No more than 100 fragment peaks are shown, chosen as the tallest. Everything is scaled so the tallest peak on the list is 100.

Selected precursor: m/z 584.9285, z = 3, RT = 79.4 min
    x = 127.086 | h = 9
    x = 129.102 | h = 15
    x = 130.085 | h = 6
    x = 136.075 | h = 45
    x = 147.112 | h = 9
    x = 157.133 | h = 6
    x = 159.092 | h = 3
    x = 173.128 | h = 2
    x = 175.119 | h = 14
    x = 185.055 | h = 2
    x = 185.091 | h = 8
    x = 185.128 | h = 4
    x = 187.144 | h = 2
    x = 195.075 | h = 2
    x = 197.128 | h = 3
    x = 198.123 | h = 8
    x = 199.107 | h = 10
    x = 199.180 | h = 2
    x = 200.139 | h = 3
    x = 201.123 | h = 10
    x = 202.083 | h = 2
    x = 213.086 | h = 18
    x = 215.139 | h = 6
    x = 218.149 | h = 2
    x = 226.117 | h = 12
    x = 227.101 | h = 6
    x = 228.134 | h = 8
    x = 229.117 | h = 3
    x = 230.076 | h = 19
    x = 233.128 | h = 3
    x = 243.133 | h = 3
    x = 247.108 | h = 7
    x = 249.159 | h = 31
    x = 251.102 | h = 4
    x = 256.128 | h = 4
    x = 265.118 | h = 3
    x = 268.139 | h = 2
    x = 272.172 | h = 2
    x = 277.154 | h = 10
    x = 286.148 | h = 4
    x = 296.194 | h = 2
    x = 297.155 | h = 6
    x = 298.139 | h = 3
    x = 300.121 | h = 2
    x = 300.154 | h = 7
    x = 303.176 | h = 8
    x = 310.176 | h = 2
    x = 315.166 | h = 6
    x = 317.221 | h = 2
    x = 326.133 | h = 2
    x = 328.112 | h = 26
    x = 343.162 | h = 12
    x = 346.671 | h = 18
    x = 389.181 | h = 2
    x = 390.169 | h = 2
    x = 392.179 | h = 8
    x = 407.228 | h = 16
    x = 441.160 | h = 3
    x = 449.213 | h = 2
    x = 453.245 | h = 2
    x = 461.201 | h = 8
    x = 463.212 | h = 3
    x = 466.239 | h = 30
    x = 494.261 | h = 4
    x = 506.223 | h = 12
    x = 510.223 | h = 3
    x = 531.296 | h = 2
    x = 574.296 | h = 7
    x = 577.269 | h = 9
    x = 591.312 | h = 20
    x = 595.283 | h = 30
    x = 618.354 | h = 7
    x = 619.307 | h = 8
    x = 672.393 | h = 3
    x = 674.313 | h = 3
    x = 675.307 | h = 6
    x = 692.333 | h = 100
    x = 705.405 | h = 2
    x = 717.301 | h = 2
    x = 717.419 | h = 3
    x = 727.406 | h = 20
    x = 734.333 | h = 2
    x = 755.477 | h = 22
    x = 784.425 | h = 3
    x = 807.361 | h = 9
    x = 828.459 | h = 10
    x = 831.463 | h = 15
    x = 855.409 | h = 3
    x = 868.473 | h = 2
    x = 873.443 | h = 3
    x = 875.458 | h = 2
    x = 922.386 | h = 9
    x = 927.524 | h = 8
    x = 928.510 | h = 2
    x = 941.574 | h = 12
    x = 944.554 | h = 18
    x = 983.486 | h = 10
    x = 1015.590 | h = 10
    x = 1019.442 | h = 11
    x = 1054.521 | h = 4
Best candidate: YIDNIDPDDPEYQR, near certain
Mods: none
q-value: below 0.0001
Observed mass: 1751.764 Da
Order taken from the database: Y1-I2
Annotation: 136.075 [imm. Y]; 175.119 [y1]; 185.091 [DP-CO internal]; 199.107 [PE-CO internal]; 200.139 [NI-CO internal]; 201.123 [ID-CO internal]; 202.083 [DN-CO internal]; 213.086 [DP internal]; 227.101 [PE internal]; 228.134 [NI internal]; 229.117 [ID internal]; 230.076 [DN internal]; 249.159 [a2]; 277.154 [b2]; 286.148 [y2-NH3]; 303.176 [y2]; 328.112 [DPD internal]; 343.162 [IDN internal]; 346.671 [y5²⁺]; 392.179 [b3]; 449.213 [y3-NH3]; 466.239 [y3]; 506.223 [b4]; 510.223 [y8²⁺]; 577.269 [y4-H2O]; 595.283 [y4]; 619.307 [b5]; 675.307 [y5-NH3]; 692.333 [y5]; 717.301 [b6-NH3]; 734.333 [b6]; 807.361 [y6]; 922.386 [y7]; 1019.442 [y8]
Likely co-fragmented peptide: LADYIPSPYK [z=2] - 147.112 [y1]; 185.128 [b2]; 300.154 [b3]; 310.176 [y2]; 407.228 [y3]; 494.261 [y4]; 591.312 [y5]

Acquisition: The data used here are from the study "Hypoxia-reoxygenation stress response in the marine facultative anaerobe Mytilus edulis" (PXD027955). Organism of origin: Mytilus edulis. Sample conditions: material: digestive gland mitochondria; extract: phosphoprotein enrichment; treatment: hypoxia-reoxygenation (10 min anoxia, 15 min reoxygenation). The enzyme used for digestion was trypsin. Spectrometer: Q Exactive.